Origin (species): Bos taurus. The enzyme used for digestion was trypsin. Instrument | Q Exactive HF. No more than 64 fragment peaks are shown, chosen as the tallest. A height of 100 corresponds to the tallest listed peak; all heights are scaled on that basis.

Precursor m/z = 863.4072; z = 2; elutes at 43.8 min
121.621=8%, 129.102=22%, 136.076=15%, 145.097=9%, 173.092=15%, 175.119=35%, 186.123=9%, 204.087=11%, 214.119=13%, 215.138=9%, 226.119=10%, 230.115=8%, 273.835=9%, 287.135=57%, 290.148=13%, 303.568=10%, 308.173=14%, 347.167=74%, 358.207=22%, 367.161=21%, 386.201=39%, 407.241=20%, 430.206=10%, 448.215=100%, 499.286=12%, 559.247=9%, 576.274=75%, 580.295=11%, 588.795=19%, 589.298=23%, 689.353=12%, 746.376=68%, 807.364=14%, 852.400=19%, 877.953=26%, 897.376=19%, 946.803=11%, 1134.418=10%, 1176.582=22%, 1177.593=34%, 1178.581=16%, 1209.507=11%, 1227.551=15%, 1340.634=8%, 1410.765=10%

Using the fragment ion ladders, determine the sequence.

From precursor m/z 863.4072 and charge 2+, the neutral mass comes to 1724.800 Da.

y series from the C-terminal end, starting value H2O + H+ (19.018):
y1 175.119: +156.101 = R
y2 290.148: +115.029 = D
y3 347.167: +57.019 = G
y4 448.215: +101.048 = T
y5 576.274: +128.059 = Q
y6 689.353: +113.079 = L/I
y7 746.376: +57.023 = G
y8 897.376: +151.000 = C(+47.98)
y 1340.634: +443.258 = an unread stretch
Intact peptide (MH+) less the final y ion: 385.17 = an unread stretch

From the N-terminus, the b series, with one proton (1.007) as its origin:
b2 173.092: +172.085 = tentatively A + T, order unknown
b3 287.135: +114.043 = N
b4 386.201: +99.066 = V
b5 499.286: +113.085 = L/I

Joining the ladders at b 499.286 and y 897.376: 330.15 = tentatively C(+71.04) + R, order unknown

So far the sequence reads <172.085>NVL<330.15>C[Trioxidation]GLQTGDR, with masses in place of the unread parts. Each L may be isoleucine.

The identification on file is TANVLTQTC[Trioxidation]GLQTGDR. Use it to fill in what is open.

172.085 Da is TA, whose residues add up to 172.085.
330.15 Da is TQT, whose residues add up to 330.154.
Peptide mass: 1724.800 Da (calculated).

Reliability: 90%
Assignments: 145.097 [a2], 173.092 [b2], 175.119 [y1], 186.123 [internal NV-CO], 214.119 [internal NV], 215.138 [internal LT], 230.115 [internal TQ], 287.135 [b3], 290.148 [y2], 347.167 [y3], 358.207 [a4], 386.201 [b4], 430.206 [y4-H2O], 448.215 [y4], 499.286 [b5], 559.247 [y5-NH3], 576.274 [y5], 689.353 [y6], 746.376 [y7], 897.376 [y8], 1209.507 [y11-H2O], 1227.551 [y11], 1340.634 [y12]